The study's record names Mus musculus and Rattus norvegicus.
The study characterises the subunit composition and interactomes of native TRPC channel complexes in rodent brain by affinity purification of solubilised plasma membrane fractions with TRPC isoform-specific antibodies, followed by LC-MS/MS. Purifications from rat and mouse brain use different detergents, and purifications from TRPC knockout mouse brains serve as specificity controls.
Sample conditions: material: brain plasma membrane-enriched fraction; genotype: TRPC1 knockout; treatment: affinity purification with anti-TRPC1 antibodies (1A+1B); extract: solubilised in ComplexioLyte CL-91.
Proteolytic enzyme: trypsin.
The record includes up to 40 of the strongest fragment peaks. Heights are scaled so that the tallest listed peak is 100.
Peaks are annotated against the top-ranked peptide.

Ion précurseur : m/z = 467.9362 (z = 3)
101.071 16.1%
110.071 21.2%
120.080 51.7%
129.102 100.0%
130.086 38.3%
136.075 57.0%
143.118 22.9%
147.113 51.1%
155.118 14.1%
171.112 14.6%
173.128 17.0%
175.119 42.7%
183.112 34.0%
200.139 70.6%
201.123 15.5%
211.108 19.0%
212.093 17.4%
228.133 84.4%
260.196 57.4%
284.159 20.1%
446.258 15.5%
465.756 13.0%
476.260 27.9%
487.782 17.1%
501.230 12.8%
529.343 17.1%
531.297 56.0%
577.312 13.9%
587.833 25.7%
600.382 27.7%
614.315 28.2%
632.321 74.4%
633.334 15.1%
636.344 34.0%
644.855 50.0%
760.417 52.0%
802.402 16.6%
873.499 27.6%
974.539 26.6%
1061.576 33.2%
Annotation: 129.102 = y1-H2O | 228.133 = b2 | 632.321 = y6 | 200.139 = a2 | 260.196 = y2 | 531.297 = y10++ | 760.417 = y7 | 147.113 = y1 | 644.855 = y12++ | 130.086 = y1-NH3 | 183.112 = LS-H2O internal | 636.344 = y12-NH3++ | 1061.576 = y10 | 614.315 = y6-H2O | 873.499 = y8 | 974.539 = y9 | 587.833 = y11++ | 211.108 = b2-NH3 | 487.782 = y9++ | 173.128 = LS-CO internal | 201.123 = LS internal | 446.258 = y4 | 633.334 = y6 13C
Match: INLSTLKGEGELK
Assignment confidence: 99%
Modifications: none | Error: -0.5 ppm | Intensity explained: 70%